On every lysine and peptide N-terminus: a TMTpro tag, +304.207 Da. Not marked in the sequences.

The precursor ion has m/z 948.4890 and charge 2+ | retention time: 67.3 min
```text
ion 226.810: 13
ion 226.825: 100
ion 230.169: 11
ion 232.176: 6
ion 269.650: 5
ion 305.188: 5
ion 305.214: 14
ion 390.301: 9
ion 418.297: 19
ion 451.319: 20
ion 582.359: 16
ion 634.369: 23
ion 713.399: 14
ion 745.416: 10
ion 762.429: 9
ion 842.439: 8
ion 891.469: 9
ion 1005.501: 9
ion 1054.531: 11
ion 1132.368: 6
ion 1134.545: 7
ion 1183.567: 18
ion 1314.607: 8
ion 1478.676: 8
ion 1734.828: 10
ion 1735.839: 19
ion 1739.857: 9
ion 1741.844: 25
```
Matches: {"LTDQEYEMMK": "99%"}
PTMs: only the fixed ones | Theoretical neutral mass: 1894.9666 Da | Precursor mass error: -1.6 ppm | Share of listed intensity explained: 48% | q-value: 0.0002 | From protein: Putative integral membrane protein containing HD domain (Bd2421, Q6MKH2) | Location: 83-92 | Species: Bdellovibrio bacteriovorus | Measured neutral mass: 1894.963 Da | Residues the ladder does not order: T2-D3
Annotated peaks: 634.37 -> b3; 451.32 -> y1; 418.30 -> b1; 1183.57 -> b7; 582.36 -> y2; 713.40 -> y3; 305.21 -> whole tag; 1054.53 -> b6; 1005.50 -> y5; 762.43 -> b4; 390.30 -> a1; 891.47 -> b5; 1314.61 -> b8; 1478.68 -> y9; 842.44 -> y4; 1134.55 -> y6

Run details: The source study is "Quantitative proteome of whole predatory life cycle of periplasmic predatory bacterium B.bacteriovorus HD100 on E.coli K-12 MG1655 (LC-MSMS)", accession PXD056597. Sample source (organism): Bdellovibrio bacteriovorus HD100. Conditions of this sample: strain: HD100 and K-12 MG1655; material: cell pellet; genotype: wild type; medium: Ca/HEPES buffer. Proteins were proteolysed with trypsin. The instrument used was Orbitrap Fusion Lumos.